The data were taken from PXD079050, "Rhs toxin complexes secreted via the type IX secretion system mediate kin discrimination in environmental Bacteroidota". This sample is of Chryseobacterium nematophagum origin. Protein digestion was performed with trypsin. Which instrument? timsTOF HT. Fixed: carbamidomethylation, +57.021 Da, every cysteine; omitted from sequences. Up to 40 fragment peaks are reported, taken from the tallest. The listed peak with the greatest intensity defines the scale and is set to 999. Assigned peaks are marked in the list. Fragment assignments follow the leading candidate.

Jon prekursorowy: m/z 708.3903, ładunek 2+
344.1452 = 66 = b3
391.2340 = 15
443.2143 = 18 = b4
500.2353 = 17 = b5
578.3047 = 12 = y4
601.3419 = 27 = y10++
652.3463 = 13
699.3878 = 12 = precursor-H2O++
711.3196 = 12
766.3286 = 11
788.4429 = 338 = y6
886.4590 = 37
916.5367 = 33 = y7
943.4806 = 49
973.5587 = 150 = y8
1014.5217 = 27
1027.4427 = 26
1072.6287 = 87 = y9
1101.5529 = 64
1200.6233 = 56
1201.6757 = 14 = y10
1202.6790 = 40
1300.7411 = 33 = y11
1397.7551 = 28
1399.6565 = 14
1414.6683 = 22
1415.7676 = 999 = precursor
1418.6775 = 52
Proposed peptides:
* DVEVGKPLQFQR: 99%
Theoretical neutral mass: 1414.7569 Da
Mass error: +6.5 ppm
Bond coverage: 7 of 11
Protein: Glutamine--tRNA ligase (D1632_07540, A0A3M7LD86)
Residues: 516-527
Protein's organism: Chryseobacterium nematophagum
Observed mass: 1414.766 Da
Residues the ladder does not order: P7-L8, Q9-R12